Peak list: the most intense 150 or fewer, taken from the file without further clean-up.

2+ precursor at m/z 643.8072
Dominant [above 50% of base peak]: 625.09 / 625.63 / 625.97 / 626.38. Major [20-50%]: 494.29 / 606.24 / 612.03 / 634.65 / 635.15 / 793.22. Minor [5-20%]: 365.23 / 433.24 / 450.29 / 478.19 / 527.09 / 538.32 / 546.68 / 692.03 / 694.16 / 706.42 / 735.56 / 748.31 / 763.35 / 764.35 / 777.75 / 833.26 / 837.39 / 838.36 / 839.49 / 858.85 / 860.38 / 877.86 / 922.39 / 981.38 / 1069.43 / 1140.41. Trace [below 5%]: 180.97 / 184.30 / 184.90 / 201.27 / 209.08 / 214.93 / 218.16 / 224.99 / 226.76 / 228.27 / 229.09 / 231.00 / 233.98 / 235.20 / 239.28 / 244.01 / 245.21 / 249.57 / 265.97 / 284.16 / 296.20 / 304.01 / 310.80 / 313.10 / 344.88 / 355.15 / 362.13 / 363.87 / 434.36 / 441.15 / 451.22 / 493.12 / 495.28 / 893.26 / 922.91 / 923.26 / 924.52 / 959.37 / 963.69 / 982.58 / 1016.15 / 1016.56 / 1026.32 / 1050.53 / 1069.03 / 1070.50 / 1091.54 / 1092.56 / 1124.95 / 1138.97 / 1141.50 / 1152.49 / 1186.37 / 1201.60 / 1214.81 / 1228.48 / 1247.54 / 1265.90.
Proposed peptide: (fo)-NYGSMLVEFAK
Confidence: 85%
Molecular formula: C58H87N13O18S | Matched intensity: 23% | Bond coverage: 8 of 10 | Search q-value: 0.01 | From protein: General transcription and DNA repair factor IIH helicase subunit XPD/RAD3 (RAD3, P06839) | Taxon: Saccharomyces cerevisiae | Precursor neutral mass: 1285.600 Da | Residues whose order the peaks leave open: N1-G3
Peak identities: 218.16 = y2 | 365.23 = y3 | 433.24 = b4-NH3 | 434.36 = b4-NH3 iso1 | 494.29 = y4 | 495.28 = y4 iso1 | 634.65 = precursor-H2O++ | 694.16 = b6 | 706.42 = y6 | 793.22 = b7 | 837.39 = y7 | 922.39 = b8 | 924.52 = y8 | 1069.43 = b9 | 1070.50 = b9 iso1 | 1140.41 = b10 | 1141.50 = b10 iso1

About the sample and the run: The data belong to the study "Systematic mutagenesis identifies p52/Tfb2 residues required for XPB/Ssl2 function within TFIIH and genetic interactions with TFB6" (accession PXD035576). organism=Saccharomyces cerevisiae. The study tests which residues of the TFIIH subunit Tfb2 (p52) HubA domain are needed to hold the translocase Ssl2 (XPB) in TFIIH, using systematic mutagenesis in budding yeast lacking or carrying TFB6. The sample: material: Rad3-protein A immunoprecipitate (TFIIH) from whole-cell extract; medium: CSM minus leucine; extract: IgG pull-down, TEV elution, trypsin digest. Enzyme used for proteolysis: trypsin. The mass spectrometer used for acquisition was Orbitrap Eclipse. Fragment masses are of low resolution, good to about 0.5 m/z.